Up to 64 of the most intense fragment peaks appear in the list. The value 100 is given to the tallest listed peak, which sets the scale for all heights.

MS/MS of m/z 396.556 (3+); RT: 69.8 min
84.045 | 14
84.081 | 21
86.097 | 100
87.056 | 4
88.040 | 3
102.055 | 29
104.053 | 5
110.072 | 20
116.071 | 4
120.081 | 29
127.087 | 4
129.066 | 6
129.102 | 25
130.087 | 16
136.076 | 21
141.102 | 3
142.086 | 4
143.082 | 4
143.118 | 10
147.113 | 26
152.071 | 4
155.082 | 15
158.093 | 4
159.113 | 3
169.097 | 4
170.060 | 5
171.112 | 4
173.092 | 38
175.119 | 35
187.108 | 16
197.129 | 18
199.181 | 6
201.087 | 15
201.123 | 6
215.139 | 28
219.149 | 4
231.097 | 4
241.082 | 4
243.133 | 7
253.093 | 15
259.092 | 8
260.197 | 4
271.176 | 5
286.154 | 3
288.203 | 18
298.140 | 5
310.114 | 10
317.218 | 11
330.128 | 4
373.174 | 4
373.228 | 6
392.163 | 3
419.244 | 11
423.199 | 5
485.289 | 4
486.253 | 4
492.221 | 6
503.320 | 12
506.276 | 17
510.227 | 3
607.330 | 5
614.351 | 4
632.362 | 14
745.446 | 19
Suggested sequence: AEEILEK[Carboxymethyl]GLK
Est. probability: 75%
Also possible: -
Peak identities:
- y1+, 147.113
- y2+, 260.197
- y3+, 317.218
- y3++, 159.113
- y4+, 503.320
- y5+, 632.362
- y6+, 745.446
- y6++, 373.228
- b2+, 201.087
- b3+, 330.128
- y1-H2O+, 129.102
- y1-NH3+, 130.087
- y5-H2O+, 614.351
- y8-H2O++, 485.289
- a2+, 173.092
- internal EK[Carboxymethyl]G, 373.174
- internal LEK[Carboxymethyl]G, 486.253
- immonium E-H2O, 84.045
- immonium K-NH3, 84.081
- immonium L/I, 86.097
- immonium E, 102.055

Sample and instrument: Organisms in this study: Caenorhabditis elegans and Homo sapiens. Digested with trypsin. Peptides were fragmented with HCD and the spectra were recorded on Q Exactive HF.